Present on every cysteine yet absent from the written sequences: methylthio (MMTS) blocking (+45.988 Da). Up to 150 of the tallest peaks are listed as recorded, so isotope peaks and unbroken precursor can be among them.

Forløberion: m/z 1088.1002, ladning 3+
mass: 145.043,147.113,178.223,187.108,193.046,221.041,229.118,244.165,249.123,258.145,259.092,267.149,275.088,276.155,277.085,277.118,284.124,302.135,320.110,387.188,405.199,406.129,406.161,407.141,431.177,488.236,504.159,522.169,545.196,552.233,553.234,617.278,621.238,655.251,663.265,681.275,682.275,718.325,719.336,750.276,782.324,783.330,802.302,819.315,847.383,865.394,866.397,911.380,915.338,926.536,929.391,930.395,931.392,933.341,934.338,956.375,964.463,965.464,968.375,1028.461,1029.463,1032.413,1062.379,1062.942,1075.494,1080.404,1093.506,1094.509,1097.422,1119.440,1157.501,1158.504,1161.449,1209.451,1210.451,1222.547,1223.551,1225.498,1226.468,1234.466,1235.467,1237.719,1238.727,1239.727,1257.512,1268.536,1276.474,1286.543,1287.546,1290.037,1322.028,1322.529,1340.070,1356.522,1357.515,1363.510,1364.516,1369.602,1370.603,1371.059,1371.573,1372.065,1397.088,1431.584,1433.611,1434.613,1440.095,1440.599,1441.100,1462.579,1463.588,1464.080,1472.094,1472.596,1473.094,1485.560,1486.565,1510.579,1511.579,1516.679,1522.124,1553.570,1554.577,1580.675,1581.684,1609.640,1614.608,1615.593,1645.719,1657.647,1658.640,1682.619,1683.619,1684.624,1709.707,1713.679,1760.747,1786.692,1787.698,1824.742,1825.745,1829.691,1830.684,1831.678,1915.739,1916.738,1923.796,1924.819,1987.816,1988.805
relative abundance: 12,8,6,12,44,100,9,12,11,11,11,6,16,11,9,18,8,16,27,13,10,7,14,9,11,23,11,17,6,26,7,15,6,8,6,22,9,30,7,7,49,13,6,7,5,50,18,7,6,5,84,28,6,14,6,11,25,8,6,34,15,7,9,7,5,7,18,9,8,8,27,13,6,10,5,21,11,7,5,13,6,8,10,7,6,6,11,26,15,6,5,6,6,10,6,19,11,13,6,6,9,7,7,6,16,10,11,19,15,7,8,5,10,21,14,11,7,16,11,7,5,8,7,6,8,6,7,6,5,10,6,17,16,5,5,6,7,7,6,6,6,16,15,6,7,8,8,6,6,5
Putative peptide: CAVSDVEMQEHYDEFFEEVFTEM[+15.9949]EEK (confidence 0.99)
PTMs: oxidation on M23
Molecular formula: C140H200N30O52S4
Precursor mass error: -0.7 ppm
Matched intensity: 72%
Bonds covered: 22 of 25
Protein: Splicing factor U2AF 35 kDa subunit (U2af1, Q9D883)
Taxon: Mus musculus
Labelled peaks:
221.041 b2
929.391 y7
865.394 y7-CH4SO
782.324 y6
193.046 a2
1028.461 y8
718.325 y6-CH4SO
930.395 y7 M+1
1157.501 y9
320.110 b3
552.233 y4
1286.543 y10
964.463 y8-CH4SO
488.236 y4-CH4SO
681.275 y5
1222.547 y10-CH4SO
1472.596 y23^2+ M+1
1440.599 y23-CH4SO^2+ M+1
1093.506 y9-CH4SO
277.118 internal EF
866.397 y7-CH4SO M+1
1682.619 b14
522.169 b5
1433.611 y11
302.135 internal VSD
1829.691 b15
1683.619 b14 M+1
1287.546 y10 M+1
1441.100 y23-CH4SO^2+ M+2
617.278 y5-CH4SO
1830.684 b15 M+1
1029.463 y8 M+1
1473.094 y23^2+ M+2
406.161 internal FEE
1158.504 y9 M+1
387.188 y3-H2O
783.330 y6 M+1
187.108 internal VS
1223.551 y10-CH4SO M+1
258.145 y2-H2O
276.155 y2
1485.560 b24-NH3^2+
259.092 internal EE
249.123 internal FT
504.159 b5-H2O
431.177 internal SDVE
1440.095 y23-CH4SO^2+
405.199 y3
1434.613 y11 M+1
1472.094 y23^2+
229.118 internal VE
277.085 internal EM[+15.9949]
682.275 y5 M+1
1094.509 y9-CH4SO M+1
407.141 b4
1463.588 y23-NH3^2+
1553.570 b13
965.464 y8-CH4SO M+1
284.124 internal VSD-H2O
1581.684 y12 M+1
147.113 y1
1760.747 y14-CH4SO
553.234 y4 M+1
406.129 internal EM[+15.9949]E
1062.942 y16^2+
1554.577 b13 M+1
750.276 b7
1516.679 y12-CH4SO
911.380 y7-H2O
1987.816 y15
663.265 y5-H2O
1371.059 y21^2+
1824.742 y14
1825.745 y14 M+1
545.196 internal EHYD
621.238 b6
1831.678 b15 M+2
1580.675 y12
931.392 y7 M+2
1268.536 y10-H2O
915.338 b15^2+
1464.080 y23-NH3^2+ M+1
1684.624 b14 M+2
1988.805 y15 M+1
1645.719 y13-CH4SO

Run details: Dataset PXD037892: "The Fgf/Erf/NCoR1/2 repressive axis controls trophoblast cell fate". organism=Mus musculus. Recorded for this sample: strain: TSGFP trophoblast stem cell line; material: trophoblast stem cells; genotype: Tbl1x-3xFlag overexpression; treatment: PD0325901; dose: 3 µM; extract: anti-FLAG co-immunoprecipitation of nuclear extract, on-bead digest; method: Orbitrap Fusion Lumos. The sample was digested using trypsin. Ion dissociation was performed by HCD.